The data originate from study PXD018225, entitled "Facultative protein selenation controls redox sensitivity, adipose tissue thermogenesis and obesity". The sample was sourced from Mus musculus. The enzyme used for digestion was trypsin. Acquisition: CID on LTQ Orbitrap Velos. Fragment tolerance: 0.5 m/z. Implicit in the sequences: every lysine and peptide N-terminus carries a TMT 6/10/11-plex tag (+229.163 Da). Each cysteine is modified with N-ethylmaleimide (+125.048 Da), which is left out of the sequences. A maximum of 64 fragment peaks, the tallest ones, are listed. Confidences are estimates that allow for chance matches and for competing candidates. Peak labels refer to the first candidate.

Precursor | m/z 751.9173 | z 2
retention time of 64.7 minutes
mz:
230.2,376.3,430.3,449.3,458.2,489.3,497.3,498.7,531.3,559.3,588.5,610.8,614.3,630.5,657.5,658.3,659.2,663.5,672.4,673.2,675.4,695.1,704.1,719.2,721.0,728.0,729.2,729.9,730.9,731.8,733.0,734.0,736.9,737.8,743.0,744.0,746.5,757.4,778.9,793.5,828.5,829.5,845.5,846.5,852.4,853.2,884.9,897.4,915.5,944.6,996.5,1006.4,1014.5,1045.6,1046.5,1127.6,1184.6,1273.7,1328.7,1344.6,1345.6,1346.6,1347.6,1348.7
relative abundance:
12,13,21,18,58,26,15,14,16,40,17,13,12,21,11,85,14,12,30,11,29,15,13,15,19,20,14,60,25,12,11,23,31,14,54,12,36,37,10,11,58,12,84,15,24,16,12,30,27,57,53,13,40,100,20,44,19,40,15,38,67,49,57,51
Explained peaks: y4 376.3 | y5 +L 489.3 | y7 +SV 675.4 | y8 +A 746.5 | y9 +V 845.5 | y10 +V 944.6 | y11 +T 1045.6 | b1 +C 458.2 | b2 +T 559.3 | b3 +V 658.3 | b4 +V 757.4 | b5 +A 828.5 | b6 +S 915.5 | b7 +V 1014.5 | b8 +L 1127.6 | b9 +G 1184.6 | b11 +SG 1328.7 | b7-H2O 996.5 | a1 430.3 | a2 531.3 | a3 630.5 | parent-H2O^2 743.0 | b3 13C 659.2 | b5 13C 829.5 | y9 13C 846.5 | y11 13C 1046.5
Best match: CTVVASVLGSGR (prob. 99%)
Theoretical neutral mass: 1501.8126 Da
Matched intensity: 53%
Precursor neutral mass: 1501.820 Da